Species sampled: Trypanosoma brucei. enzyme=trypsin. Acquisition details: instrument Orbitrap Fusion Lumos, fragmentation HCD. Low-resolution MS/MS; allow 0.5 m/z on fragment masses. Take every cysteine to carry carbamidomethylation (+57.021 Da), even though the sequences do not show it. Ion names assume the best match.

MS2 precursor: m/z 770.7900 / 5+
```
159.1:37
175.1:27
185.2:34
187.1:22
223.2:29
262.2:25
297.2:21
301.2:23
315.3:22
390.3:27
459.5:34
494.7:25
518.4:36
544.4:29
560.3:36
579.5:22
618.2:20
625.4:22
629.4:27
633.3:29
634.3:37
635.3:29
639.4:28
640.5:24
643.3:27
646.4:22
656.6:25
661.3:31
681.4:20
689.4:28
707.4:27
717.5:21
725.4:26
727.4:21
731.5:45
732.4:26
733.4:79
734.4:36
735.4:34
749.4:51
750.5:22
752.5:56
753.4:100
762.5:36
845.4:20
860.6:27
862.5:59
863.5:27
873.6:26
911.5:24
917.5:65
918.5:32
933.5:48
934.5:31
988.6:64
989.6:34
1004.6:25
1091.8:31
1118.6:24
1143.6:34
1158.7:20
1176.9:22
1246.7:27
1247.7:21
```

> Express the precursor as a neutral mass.
3848.914 Da; that is (m/z − 1.00728) times 5.

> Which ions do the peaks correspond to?
733.4 y6
917.5 b9
988.6 b10
862.5 y7
749.4 b7
933.5 y8
159.1 a2
734.4 y6 M+1
518.4 y4
459.5 b9++
989.6 b10 M+1
918.5 b9 M+1
934.5 y8 M+1
1091.8 y20++
175.1 y1
1246.7 y11
863.5 y7 M+1
390.3 y3
629.4 y5-NH3
860.6 y25+++
1004.6 y9
262.2 y2
1118.6 y10
750.5 b7 M+1
646.4 y5
187.1 b2
1176.9 y22++
1247.7 y11 M+1
845.4 y7-NH3
1158.7 b12

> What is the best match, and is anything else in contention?
ADYKPSSPAALGLGGIAVHSSPSHGFVQNAAESQQQSR [firm]

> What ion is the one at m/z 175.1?
The ion observed at m/z 175.1 is y1. It represents the last residue (R), charge 1+.

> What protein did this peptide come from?
RNA editing complex protein MP61 (Tb09.160.4130, Q38EZ2), residues 222 to 259.